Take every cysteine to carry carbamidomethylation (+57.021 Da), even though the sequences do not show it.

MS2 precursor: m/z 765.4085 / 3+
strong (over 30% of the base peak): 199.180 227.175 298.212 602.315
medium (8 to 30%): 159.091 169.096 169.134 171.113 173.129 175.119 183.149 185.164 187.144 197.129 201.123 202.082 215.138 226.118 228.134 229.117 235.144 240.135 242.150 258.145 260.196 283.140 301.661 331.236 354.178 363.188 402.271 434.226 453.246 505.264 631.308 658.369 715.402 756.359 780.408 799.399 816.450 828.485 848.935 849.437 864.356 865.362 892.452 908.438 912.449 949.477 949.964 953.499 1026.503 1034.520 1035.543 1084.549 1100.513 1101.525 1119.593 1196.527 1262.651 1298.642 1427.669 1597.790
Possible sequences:
  ILAVNSVGLEDVMHEDAVAALK (near certain, 99%)
Mods: none | Share of listed intensity explained: 37% | Bond coverage: 14 of 21 | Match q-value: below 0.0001 | Order taken from the database: G8-L9, D11-V12, E15-V18, L21-K22
Peak annotations: 199.180 a2 | 227.175 b2 | 242.150 internal AVA | 260.196 y2 | 298.212 b3 | 331.236 y3 | 402.271 y4 | 799.399 y15(2+) | 816.450 y8 | 848.935 y16(2+) | 849.437 y16(2+) iso1 | 892.452 y17(2+) | 949.477 y18(2+) | 953.499 y9 | 1034.520 y20(2+) | 1084.549 y10 | 1298.642 y12 | 1427.669 y13 | 1597.790 y15

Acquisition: Biological source: Mus musculus. Conditions of this sample: genotype: wild type. Proteins were proteolysed with trypsin. Mass spectrometer Q Exactive Plus, fragmentation HCD.